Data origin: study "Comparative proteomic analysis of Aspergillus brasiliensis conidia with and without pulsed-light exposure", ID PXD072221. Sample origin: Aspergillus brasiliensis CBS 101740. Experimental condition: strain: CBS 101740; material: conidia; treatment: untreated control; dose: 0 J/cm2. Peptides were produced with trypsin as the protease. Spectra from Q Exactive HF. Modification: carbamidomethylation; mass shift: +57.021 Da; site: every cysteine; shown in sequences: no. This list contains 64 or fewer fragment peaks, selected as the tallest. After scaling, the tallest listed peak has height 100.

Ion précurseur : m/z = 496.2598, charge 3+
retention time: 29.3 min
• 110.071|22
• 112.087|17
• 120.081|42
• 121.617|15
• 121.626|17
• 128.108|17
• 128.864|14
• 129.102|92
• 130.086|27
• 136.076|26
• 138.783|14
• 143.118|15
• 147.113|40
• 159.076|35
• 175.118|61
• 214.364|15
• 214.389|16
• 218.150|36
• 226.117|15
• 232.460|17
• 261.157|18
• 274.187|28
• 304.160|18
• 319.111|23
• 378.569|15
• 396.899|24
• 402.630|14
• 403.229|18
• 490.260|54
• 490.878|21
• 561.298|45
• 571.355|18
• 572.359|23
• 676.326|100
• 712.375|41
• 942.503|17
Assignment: KHIFDAVDASVER, 99%
Modified residues: none | Elemental formula: C65H103N19O21 | Protein: NADP-dependent oxidoreductase domain-containing protein (ASPBRDRAFT_600124, A0A1L9UHC3) | Position in protein: 126-138 | Protein's organism: Aspergillus brasiliensis | Neutral mass: 1485.758 Da
Ion assignments: 110.07 imm(H), 112.09 imm(R-NH3), 120.08 imm(F), 175.12 y1, 304.16 y2, 403.23 y3, 490.26 y4, 561.30 y5, 676.33 y6, 712.38 b6